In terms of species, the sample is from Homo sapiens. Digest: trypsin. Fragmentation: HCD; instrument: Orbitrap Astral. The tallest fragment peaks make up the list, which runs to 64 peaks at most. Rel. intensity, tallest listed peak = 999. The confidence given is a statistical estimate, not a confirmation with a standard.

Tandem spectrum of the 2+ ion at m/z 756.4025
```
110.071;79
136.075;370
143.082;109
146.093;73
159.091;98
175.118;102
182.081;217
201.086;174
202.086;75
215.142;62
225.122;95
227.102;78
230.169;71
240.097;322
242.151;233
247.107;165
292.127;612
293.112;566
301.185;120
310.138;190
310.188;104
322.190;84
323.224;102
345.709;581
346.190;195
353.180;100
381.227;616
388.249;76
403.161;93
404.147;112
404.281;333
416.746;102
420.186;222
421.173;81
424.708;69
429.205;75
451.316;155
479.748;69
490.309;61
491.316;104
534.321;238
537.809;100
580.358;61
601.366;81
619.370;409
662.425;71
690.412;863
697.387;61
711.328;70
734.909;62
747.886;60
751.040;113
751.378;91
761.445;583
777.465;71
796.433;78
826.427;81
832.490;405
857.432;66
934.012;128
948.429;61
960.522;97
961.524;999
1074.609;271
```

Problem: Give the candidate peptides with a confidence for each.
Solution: [+304.2071]-VSQAAAELQQY
Certainty: 0.99

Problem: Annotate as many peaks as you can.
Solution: 136.075 = imm. Y; 143.082 = int AA; 182.081 = y1+; 201.086 = int AE; 242.151 = int LQ; 292.127 = y2-H2O+; 293.112 = y2-NH3+; 310.138 = y2+; 404.281 = b1+; 420.186 = y3-H2O+; 421.173 = y3-NH3+; 491.316 = b2+; 601.366 = b3-H2O+; 619.370 = b3+; 690.412 = b4+; 747.886 = precursor-NH3++; 761.445 = b5+; 832.490 = b6+; 961.524 = b7+; 1074.609 = b8+

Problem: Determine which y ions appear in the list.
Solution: y1 and y2.

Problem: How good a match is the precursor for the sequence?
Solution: A theoretical m/z of 756.4049 puts the error at -3.2 ppm.

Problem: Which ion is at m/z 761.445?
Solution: m/z 761.445 is identified as b5+, representing the first 5 residues (VSQAA), charge 1+.